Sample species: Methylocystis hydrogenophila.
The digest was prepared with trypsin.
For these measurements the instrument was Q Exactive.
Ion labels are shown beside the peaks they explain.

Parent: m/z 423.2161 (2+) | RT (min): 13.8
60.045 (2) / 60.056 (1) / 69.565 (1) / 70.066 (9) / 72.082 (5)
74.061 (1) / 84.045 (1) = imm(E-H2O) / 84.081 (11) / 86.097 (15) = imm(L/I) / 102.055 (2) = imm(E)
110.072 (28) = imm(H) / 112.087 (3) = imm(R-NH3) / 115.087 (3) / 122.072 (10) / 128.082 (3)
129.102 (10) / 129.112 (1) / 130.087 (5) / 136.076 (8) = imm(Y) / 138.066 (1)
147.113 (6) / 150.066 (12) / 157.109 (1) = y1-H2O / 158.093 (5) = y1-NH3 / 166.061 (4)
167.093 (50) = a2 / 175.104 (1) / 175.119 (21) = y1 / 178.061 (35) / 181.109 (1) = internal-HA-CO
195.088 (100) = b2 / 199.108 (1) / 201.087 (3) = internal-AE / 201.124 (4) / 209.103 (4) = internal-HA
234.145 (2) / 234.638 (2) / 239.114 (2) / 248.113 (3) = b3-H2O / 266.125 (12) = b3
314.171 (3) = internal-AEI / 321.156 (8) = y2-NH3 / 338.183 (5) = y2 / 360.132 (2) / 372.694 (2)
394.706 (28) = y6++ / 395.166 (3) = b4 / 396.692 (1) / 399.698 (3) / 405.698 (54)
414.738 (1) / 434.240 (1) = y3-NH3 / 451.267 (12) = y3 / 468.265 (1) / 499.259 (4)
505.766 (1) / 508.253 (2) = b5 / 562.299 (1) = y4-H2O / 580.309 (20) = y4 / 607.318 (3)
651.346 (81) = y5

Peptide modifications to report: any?
None to report.

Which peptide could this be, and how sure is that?
#1 GHAEIYR - 0.99

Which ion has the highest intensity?
That's b2 at m/z 195.088, in other words the first 2 residues (GH), charge 1+.

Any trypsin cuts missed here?
No site was missed.